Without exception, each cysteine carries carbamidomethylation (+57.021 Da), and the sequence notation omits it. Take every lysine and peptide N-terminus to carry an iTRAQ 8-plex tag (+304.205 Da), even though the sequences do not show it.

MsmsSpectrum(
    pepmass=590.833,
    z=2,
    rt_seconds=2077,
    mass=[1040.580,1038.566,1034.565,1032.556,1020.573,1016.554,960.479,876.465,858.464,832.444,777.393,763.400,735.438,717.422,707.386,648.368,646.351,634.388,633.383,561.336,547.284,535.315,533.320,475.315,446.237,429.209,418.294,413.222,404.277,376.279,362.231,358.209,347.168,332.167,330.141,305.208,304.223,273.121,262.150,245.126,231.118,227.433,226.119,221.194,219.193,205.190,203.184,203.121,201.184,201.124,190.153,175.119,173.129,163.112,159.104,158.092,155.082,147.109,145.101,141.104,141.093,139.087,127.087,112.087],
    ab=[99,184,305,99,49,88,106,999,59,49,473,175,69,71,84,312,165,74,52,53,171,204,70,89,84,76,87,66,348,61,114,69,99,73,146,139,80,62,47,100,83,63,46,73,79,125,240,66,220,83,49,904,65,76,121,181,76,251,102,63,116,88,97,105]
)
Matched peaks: y1+ +R at 175.119, y3+ +GD at 347.168, y4+ +V at 446.237, y5+ +T at 547.284, y6+ +V at 646.351, y7+ +M at 777.393, b1+ +V at 404.277, b3+ +MV at 634.388, b4+ +T at 735.438, y1-NH3+ at 158.092, y2-NH3+ at 273.121, y3-NH3+ at 330.141, y4-NH3+ at 429.209, b4-H2O+ at 717.422, internal-MVT at 332.167, Imm-R-NH3 at 112.087
First choice: VMVTVGDR
Chance of being right: 0.99
Could also be: n/a
Modifications: only the fixed ones
Formula: C43[13C]7H89N14[15N]O15S
Theoretical neutral mass: 1179.6588 Da
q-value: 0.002
Stretches of unproven order: G6-D7

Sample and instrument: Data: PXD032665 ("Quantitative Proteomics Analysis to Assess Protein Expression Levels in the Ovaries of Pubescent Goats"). The specimen is from Capra hircus. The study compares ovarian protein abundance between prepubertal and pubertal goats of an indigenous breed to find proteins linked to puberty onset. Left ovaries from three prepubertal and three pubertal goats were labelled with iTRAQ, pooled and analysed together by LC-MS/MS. The sample: strain: Anhui white goat; material: ovary; itraq mix: prepubertal and pubertal ovaries. The protease used was trypsin. Data were collected on Q Exactive HF.